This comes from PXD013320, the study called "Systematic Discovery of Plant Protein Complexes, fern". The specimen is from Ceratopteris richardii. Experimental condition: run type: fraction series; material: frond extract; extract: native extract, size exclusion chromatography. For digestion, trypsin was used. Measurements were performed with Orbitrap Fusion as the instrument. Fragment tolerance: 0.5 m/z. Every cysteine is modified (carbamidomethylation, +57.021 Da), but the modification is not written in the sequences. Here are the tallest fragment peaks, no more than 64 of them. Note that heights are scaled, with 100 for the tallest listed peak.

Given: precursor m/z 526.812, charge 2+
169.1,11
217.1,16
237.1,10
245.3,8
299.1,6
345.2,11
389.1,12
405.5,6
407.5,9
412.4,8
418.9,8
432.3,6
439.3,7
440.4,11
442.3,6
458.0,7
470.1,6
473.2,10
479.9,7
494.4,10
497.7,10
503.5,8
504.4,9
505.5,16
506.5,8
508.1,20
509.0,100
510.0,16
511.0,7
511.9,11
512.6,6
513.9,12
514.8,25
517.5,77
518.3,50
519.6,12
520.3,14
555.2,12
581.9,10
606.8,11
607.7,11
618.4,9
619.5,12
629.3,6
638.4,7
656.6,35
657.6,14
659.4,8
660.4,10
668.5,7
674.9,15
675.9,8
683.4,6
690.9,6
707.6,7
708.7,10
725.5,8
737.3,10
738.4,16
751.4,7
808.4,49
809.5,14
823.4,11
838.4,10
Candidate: IMGPVPLPTK
Match confidence: high
Modified residues: none
Chemical formula: C49H85N11O12S
Calculated mass: 1051.6100 Da
Bonds covered: 4 of 9
Residues the ladder does not order: I1-M2, P4-V5, P6-L7, P8-K10
Peak labels: [(217.1, "a2"), (245.3, "b2"), (345.2, "y3"), (440.4, "y4-H2O"), (517.5, "precursor-H2O++"), (555.2, "y5"), (751.4, "y7"), (808.4, "y8"), (809.5, "y8 isotope")]